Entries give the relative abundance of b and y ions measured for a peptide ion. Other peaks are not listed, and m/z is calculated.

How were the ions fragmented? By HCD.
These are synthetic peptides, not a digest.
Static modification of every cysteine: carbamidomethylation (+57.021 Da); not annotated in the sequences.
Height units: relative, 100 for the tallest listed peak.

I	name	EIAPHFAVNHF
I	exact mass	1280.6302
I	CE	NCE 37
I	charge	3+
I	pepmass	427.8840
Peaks
166.086; 100 "y1"
303.145; 94 "y2"
417.188; 39 "y3"
436.214; 61 "y7^2"
484.741; 14 "y8^2"
516.257; 20 "y4"
587.294; 52 "y5"
734.362; 60 "y6"
871.421; 14 "y7"

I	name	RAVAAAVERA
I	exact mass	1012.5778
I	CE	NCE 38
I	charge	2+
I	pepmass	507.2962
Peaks
228.146; 8 "b2"
246.156; 55 "y2"
270.666; 6 "b6^2"
320.200; 3 "b7^2"
327.214; 4 "b3"
375.199; 5 "y3"
398.251; 8 "b4"
462.772; 46 "b9^2"
469.288; 29 "b5"
474.267; 10 "y4"
540.325; 100 "b6"
545.304; 19 "y5"
616.341; 30 "y6"
639.394; 70 "b7"
687.378; 45 "y7"
768.436; 62 "b8"
786.447; 63 "y8"
857.484; 49 "y9"

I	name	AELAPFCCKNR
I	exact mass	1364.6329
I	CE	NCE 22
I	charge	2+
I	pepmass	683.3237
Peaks
175.119; 2 "y1"
201.087; 17 "b2"
289.162; 3 "y2"
314.171; 53 "b3"
385.208; 32 "b4"
491.223; 77 "y7^2"
526.742; 39 "y8^2"
577.287; 2 "y4"
583.284; 51 "y9^2"
629.329; 1 "b6"
647.805; 6 "y10^2"
737.318; 5 "y5"
884.387; 3 "y6"
981.439; 100 "y7"
1052.476; 12 "y8"
1165.561; 5 "y9"
1191.529; 1 "b10"